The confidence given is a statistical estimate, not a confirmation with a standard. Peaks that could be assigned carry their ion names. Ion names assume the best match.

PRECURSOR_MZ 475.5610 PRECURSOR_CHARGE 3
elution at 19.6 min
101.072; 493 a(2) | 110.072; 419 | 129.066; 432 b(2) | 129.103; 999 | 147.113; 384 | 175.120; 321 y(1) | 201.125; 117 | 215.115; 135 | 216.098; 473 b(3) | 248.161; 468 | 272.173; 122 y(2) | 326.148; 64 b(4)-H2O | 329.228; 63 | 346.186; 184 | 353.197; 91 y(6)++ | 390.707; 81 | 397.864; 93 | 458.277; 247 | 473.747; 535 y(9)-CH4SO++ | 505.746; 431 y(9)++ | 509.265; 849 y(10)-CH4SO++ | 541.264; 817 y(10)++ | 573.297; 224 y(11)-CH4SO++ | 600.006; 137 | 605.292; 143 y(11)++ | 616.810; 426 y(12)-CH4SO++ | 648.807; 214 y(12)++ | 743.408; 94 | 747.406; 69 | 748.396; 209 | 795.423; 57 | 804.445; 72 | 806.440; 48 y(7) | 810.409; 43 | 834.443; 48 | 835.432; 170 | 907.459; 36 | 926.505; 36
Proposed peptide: GASQAGM(ox)TGYGRPR [99%]
Calculated mass: 1423.6626 Da
Protein match: Transgelin (Tagln, P37804)
Measured neutral mass: 1423.661 Da

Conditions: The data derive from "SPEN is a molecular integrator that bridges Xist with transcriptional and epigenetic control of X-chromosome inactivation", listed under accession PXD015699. The sample is from Mus musculus. Conditions of this sample: material: nuclear extract; extract: GFP-trap immunoprecipitate. The sample was digested using trypsin. Fragmentation by HCD; spectra measured on Q Exactive HF-X.